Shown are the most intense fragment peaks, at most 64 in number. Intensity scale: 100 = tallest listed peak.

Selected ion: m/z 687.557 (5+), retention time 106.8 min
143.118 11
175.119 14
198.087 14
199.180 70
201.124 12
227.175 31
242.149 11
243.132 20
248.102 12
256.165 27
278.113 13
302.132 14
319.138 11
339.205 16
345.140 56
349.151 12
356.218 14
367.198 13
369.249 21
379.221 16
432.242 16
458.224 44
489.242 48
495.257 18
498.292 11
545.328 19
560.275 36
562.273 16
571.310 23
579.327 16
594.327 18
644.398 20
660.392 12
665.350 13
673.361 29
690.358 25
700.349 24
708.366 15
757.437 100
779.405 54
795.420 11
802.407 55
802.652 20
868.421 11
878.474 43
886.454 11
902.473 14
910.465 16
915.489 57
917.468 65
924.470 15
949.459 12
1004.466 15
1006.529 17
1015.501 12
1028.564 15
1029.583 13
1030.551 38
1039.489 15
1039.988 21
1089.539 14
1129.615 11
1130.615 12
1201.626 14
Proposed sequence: LLYGTEVHTDTNKIEEFLEAVLC(cam)PPRYPK at M+1 (confidence 90%)
Calculated monoisotopic mass: 3431.7435 Da | Intensity explained: 28% | Order not shown by the fragments: Y3-V7, H8-I14, F17-L18, E19-A20, P25-K29
Ion assignments: 199.180 a2; 227.175 b2; 379.221 y6++; 660.392 y5; 665.350 y11++; 757.437 y6; 795.420 y13++; 886.454 y22+++; 917.468 y7; 924.470 y15++; 1030.551 y8; 1129.615 y9; 1130.615 y9 isotope; 1201.626 y20-NH3++

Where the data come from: The origin of the sample is Homo sapiens. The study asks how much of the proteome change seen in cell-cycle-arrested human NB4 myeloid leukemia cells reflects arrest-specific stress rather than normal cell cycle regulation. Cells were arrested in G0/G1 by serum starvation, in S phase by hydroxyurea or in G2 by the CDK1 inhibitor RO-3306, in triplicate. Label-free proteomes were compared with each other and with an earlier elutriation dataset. Ion dissociation was performed by HCD.